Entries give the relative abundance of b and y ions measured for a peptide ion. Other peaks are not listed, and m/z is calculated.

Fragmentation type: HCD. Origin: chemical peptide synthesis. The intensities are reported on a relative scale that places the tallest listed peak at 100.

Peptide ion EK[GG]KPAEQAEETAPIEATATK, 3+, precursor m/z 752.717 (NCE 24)
```
1426.681   4 b12
1331.669   3 y13
1260.632   8 y12
1254.596   1 b10
1131.589   14 y11
1125.553   3 b9
1055.519   1 b19++
1002.547   25 y10
996.511   4 b8
942.981   4 y18++
925.474   3 b7
901.499   23 y9
883.434   2 b15++
878.934   3 y17++
830.462   100 y8
797.415   3 b6
733.409   3 y7
713.844   33 b12++
678.326   15 b11++
668.373   2 b5
627.802   15 b10++
620.325   5 y6
566.298   1 y11++
563.280   10 b9++
500.283   1 b3
498.759   5 b8++
491.282   3 y5
463.241   2 b7++
451.253   5 y9++
420.245   2 y4
415.735   26 y8++
372.188   4 b2
319.198   2 y3
248.160   1 y2
```

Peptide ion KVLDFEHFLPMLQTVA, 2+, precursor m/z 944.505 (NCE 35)
```
1470.781   2 b12
1357.697   10 b11
1226.657   4 b10
1129.604   100 b9
1016.520   40 b8
899.982   2 b15++
872.491   3 y8
869.452   24 b7
850.447   9 b14++
799.924   18 b13++
759.407   15 y7
735.894   28 b12++
732.393   13 b6
679.352   56 b11++
662.354   2 y6
613.832   50 b10++
603.350   7 b5
565.306   49 b9++
531.314   2 y5
508.764   30 b8++
456.282   17 b4
418.230   11 y4
341.255   10 b3
290.171   9 y3
228.171   12 b2
189.123   19 y2
```

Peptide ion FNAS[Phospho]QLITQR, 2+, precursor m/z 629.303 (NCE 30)
```
996.487   16 y8
925.450   20 y7
758.452   28 y6
630.393   50 y5
517.309   59 y4
463.229   6 y7++
404.225   100 y3
333.156   14 b3
303.178   14 y2
262.119   57 b2
175.119   31 y1
```

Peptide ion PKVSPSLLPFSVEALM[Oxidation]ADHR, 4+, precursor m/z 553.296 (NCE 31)
```
1144.542   18 y10
1057.510   7 y9
958.441   21 y8
829.398   22 y7
822.508   24 b8
758.361   14 y6
726.909   3 b14++
709.424   84 b7
694.835   100 y12++
646.309   27 y11++
645.277   22 y5
596.340   13 b6
572.774   29 y10++
529.258   8 y9++
501.254   3 y13+++
498.242   16 y4
479.724   7 y8++
463.559   35 y12+++
427.205   7 y3
415.203   4 y7++
412.255   12 b4
411.758   10 b8++
379.684   4 y6++
355.216   17 b7++
325.223   2 b3
323.142   4 y5++
312.178   57 y2
226.155   8 b2
175.119   13 y1
156.593   2 y2++
```

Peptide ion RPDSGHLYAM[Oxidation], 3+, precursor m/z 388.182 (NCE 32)
```
763.385   13 b7
650.297   86 y5
513.242   77 b5
499.246   2 b9++
463.728   8 b8++
456.220   13 b4
382.196   38 b7++
369.188   38 b3
325.652   100 y5++
254.161   9 b2
237.090   5 y2
166.053   35 y1
```

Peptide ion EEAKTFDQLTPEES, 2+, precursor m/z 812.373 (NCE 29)
```
1389.653   2 b12
1163.558   21 b10
1062.510   7 b9
949.426   4 b8
821.368   5 b7
803.378   5 y7
706.341   5 b6
582.283   3 b10++
562.235   15 y5
559.272   5 b5
461.188   100 y4
458.225   4 b4
364.135   5 y3
330.130   2 b3
259.092   6 b2
235.092   6 y2
106.050   3 y1
```

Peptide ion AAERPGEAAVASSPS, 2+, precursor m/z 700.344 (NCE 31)
```
1197.586   47 b13
1110.554   13 b12
1023.522   18 b11
952.485   19 b10
853.416   24 b9
782.379   6 b8
711.342   3 b7
647.823   2 b14++
555.781   2 b12++
547.272   4 y6
512.265   8 b11++
476.746   15 b10++
448.204   2 y5
428.225   3 b4
427.212   13 b9++
391.693   4 b8++
290.135   11 y3
272.124   2 b3
203.103   100 y2
```

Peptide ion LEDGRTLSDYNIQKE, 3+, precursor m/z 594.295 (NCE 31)
```
1377.664   2 b12
1264.580   18 b11
1150.537   4 b10
996.463   7 y8
987.474   16 b9
909.431   6 y7
872.447   3 b8
834.397   65 y14++
794.404   13 y6
785.415   5 b7
769.876   100 y13++
753.365   2 b13++
712.362   24 y12++
689.336   3 b12++
672.331   8 b6
632.794   10 b11++
631.341   19 y5
575.772   2 b10++
571.283   2 b5
517.298   11 y4
494.241   7 b9++
404.214   18 y3
397.706   2 y6++
393.211   2 b7++
358.161   4 b3
336.669   2 b6++
316.174   2 y5++
276.155   52 y2
243.134   47 b2
148.060   20 y1
```

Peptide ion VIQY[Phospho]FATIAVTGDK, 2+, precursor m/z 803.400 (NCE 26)
```
1265.581   42 y11
1022.552   32 y10
1016.485   6 b8
903.401   4 b7
875.483   28 y9
804.446   33 y8
753.866   19 y13++
731.316   5 b5
703.398   13 y7
697.324   100 y12++
590.314   53 y6
584.248   18 b4
519.277   12 y5
420.209   31 y4
341.218   20 b3
319.161   6 y3
213.160   15 b2
147.113   3 y1
```